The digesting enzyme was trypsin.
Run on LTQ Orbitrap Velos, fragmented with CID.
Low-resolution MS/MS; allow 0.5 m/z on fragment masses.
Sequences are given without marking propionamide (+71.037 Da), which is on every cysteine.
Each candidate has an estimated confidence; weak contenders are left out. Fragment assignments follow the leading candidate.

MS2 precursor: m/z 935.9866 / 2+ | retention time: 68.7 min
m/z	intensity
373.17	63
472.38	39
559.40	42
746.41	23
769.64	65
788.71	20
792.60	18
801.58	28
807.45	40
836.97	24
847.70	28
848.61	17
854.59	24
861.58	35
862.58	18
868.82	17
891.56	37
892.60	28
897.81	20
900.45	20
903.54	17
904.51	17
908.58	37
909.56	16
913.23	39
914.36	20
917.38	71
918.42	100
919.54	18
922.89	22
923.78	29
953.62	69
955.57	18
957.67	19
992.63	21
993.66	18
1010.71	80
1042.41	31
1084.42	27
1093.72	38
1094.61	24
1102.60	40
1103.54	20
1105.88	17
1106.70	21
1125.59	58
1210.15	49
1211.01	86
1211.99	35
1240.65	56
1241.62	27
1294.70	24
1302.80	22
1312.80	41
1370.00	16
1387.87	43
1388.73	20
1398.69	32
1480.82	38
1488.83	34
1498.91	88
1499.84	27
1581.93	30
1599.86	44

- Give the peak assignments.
  - y3, 373.17
- y4, 559.40
- y6, 769.64
- y8, 953.62
- y9, 1010.71
- y10, 1125.59
- y11, 1240.65
- y12, 1387.87
- y13, 1488.83
- y14++, 801.58
- y15++, 836.97
- b7, 746.41
- b8, 861.58
- b9, 918.42
- b11, 1102.60
- b13, 1312.80
- b14, 1498.91
- b15, 1599.86
- y9-H2O, 992.63
- y14-H2O++, 792.60
- b9-H2O, 900.45
- b13-H2O, 1294.70
- b14-H2O, 1480.82
- b15-H2O, 1581.93
- b8 M+1, 862.58
- b9 M+1, 919.54
- b11 M+1, 1103.54
- y11 M+1, 1241.62
- y12 M+1, 1388.73
- b14 M+1, 1499.84

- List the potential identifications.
  VVALTFDDGPSPLWTPR (confidence 0.99)

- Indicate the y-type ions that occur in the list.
  y3, y4, y6, y8, y9, y10, y11, y12, y13, y14 and y15.

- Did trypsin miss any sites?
  No missed cleavages.